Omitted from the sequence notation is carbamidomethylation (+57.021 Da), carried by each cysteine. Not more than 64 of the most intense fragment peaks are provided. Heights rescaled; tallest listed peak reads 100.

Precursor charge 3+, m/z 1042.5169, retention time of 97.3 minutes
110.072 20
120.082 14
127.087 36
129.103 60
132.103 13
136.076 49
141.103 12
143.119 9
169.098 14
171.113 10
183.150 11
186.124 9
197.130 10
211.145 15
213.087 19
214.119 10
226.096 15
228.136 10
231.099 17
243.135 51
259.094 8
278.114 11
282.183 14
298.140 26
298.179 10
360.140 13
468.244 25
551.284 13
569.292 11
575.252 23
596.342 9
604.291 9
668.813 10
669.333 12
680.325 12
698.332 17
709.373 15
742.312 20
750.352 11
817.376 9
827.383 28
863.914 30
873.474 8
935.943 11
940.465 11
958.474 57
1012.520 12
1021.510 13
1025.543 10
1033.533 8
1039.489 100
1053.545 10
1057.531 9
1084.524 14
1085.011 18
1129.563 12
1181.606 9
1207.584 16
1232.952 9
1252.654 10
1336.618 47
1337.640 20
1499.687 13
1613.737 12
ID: TPVPWQGSGEPAEYNIEVNVPLAGETEEL (0.85)
Modifications: none
Molecular formula: C139H209N33O49
Mass error: +13.2 ppm
Intensity explained: 46%
Protein match: Myozenin-1 isoform X1 (MYOZ1, A0A6J0TEF1)
Organism: Pogona vitticeps
Precursor neutral mass: 3124.529 Da
Annotated peaks: 132.103 (y1), 136.076 (Y immonium), 171.113 (a2), 243.135 (y2-H2O), 282.183 (int(PLA)), 298.140 (int(EPA)), 298.179 (b3), 360.140 (int(ETE)), 468.244 (int(PLAGE)), 569.292 (int(PLAGET)), 575.252 (int(PAEYN)), 709.373 (b6), 940.465 (y9-H2O), 958.474 (y9), 1039.489 (b10), 1057.531 (y10), 1207.584 (b12), 1252.654 (y12-H2O), 1336.618 (b13), 1499.687 (b14), 1613.737 (b15)

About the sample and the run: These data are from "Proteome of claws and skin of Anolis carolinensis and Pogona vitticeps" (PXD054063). The study's record names Anolis carolinensis and Pogona vitticeps. Tissue lysed in urea/thiourea/CHAPSO/DTT at 70 °C, homogenized, reduced, alkylated, SP3 bead cleanup, trypsin/LysC digestion, SPE; nano-LC Ultimate 3000 with Orbitrap Exploris 480 and FAIMS. Conditions of this sample: material: back skin. Proteolysis was carried out with trypsin. Tandem mass spectra were obtained on Orbitrap Exploris 480 by means of HCD fragmentation.